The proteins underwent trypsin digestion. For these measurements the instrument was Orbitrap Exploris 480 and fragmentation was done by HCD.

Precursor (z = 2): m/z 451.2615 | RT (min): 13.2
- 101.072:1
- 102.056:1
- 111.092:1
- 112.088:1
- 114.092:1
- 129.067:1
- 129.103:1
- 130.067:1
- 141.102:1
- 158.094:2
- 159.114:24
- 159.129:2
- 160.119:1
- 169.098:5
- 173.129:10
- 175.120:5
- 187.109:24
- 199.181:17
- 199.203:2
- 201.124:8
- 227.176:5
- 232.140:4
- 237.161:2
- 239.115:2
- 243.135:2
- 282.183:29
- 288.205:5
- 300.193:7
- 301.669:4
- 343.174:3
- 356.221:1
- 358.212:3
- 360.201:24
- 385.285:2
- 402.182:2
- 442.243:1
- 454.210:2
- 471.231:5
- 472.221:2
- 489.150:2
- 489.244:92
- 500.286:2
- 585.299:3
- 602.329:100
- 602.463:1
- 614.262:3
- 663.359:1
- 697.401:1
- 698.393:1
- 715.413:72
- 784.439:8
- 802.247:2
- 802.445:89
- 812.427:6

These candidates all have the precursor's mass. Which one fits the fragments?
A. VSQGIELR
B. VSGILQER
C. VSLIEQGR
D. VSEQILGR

C
How many b and y ions does each candidate match? 6 for A, 5 for B, 11 for C and 6 for D.

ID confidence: high, 99%
Ions assigned:
- 602.329: y5
- 489.244: y4
- 802.445: y7
- 715.413: y6
- 282.183: b3-H2O
- 187.109: b2
- 360.201: y3
- 159.114: a2
- 199.181: int(LI-CO)
- 173.129: int(SL-CO)
- 784.439: y7-H2O
- 201.124: int(SL)
- 300.193: b3
- 227.176: int(LI)
- 471.231: y4-H2O
- 175.120: y1
- 169.098: b2-H2O
- 232.140: y2
- 301.669: y5++
- 358.212: y6++
- 343.174: y3-NH3
- 585.299: y5-NH3
- 472.221: y4-NH3
- 243.135: int(IE)
- 158.094: y1-NH3
- 698.393: y6-NH3
- 356.221: int(LIE)
- 101.072: immonium Q
- 102.056: immonium E
- 112.088: immonium R-NH3
- 697.401: y6-H2O
- 160.119: a2 isotope